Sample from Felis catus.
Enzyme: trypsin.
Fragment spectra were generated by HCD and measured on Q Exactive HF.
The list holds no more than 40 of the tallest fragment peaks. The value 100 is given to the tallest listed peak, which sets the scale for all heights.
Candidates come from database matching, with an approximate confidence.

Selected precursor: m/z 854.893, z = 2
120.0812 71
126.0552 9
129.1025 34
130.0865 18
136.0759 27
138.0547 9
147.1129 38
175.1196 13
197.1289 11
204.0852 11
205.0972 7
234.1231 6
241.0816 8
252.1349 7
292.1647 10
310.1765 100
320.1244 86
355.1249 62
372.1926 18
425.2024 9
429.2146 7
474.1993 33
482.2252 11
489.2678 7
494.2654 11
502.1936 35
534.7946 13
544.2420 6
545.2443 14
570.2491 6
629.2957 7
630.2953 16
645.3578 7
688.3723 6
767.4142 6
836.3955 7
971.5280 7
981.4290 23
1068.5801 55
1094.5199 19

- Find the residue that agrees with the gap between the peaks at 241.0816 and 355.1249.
  That is a gap of 114.0433, so it matches asparagine (N) (residue mass 114.0429).

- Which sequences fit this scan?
  - [-17.0265]-QENFILGSC[+57.0215]STDQVK, near certain

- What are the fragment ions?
  120.08 → Imm-F
129.10 → y1-H2O
130.09 → y1-NH3
147.11 → y1
241.08 → b2
355.12 → b3
474.20 → a4
489.27 → y4
502.19 → b4
981.43 → y9
1094.52 → y10

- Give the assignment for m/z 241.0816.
  For m/z 241.0816, the assignment is b2: the first 2 residues (QE), charge 1+.

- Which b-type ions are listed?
  b2, b3 and b4.

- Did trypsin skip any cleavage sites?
  None present.

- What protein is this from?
  Protein rogdi homolog (ROGDI, A0ABI7WFC8), residues 36 to 50.